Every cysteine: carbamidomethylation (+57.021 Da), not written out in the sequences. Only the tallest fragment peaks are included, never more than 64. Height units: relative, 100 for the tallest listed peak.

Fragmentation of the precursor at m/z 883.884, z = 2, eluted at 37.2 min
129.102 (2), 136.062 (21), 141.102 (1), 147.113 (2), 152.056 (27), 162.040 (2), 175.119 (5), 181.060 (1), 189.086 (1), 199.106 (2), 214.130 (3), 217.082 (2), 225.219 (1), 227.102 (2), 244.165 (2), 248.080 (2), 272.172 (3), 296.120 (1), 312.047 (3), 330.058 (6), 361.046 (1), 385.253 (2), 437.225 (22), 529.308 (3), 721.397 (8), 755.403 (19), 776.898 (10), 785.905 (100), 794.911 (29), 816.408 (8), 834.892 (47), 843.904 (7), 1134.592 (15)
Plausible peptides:
* GRGPS(ph)PAAAS(ph)PEGSPLR, high
PTMs: phosphorylation on S5 and phosphorylation on S10; Molecular formula: C67H113N23O29P2; Intensity explained: 32%; Protein match: GEM-interacting protein (GMIP, Q9P107); Observed mass: 1765.753 Da
Peak labels:
175.119  y1
385.253  y3
529.308  y5
755.403  y7
214.130  b2
1134.592  y12-H3PO4
437.225  b5-H3PO4
834.892  p-H3PO4²⁺

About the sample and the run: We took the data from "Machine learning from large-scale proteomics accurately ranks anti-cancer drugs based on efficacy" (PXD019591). The biological source of the sample is Homo sapiens. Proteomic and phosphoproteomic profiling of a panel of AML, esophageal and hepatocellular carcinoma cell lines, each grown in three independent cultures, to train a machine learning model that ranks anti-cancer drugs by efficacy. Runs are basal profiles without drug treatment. The enzyme used for digestion was trypsin. Spectra from Q Exactive Plus.